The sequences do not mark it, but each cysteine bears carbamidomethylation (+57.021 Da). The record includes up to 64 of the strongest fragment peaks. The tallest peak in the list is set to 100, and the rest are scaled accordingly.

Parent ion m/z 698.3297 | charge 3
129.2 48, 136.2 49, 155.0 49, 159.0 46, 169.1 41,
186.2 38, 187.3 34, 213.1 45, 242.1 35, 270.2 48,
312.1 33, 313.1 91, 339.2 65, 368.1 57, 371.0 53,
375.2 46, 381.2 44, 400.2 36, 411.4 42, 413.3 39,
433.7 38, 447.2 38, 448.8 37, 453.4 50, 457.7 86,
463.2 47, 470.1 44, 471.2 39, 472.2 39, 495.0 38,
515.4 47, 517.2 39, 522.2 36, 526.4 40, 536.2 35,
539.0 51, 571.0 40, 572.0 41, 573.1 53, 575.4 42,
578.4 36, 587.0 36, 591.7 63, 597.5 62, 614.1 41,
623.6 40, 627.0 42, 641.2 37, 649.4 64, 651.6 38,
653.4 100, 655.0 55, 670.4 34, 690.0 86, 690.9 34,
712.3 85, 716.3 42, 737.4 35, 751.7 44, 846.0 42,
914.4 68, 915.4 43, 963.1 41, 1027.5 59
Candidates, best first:
1. S[Phospho]LSAEEQQLLSDHAELSR 0.70
2. SLS[Phospho]AEEQQLLSDHAELSR 0.25
Organism: Saccharomyces cerevisiae; Neutral mass: 2091.967 Da
Interpreted peaks, assuming the first: 368.1 b3 | 375.2 y3 | 571.0 y10++ | 575.4 y5 | 712.3 y6 | 914.4 y8 | 915.4 y8 M+1 | 1027.5 y9

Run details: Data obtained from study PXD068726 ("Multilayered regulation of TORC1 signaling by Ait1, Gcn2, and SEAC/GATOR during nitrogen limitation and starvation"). The sample under study is from Saccharomyces cerevisiae. The sample was digested using trypsin. Tandem mass spectra were obtained on Orbitrap Fusion Lumos. Fragment m/z values are accurate only to about 0.5.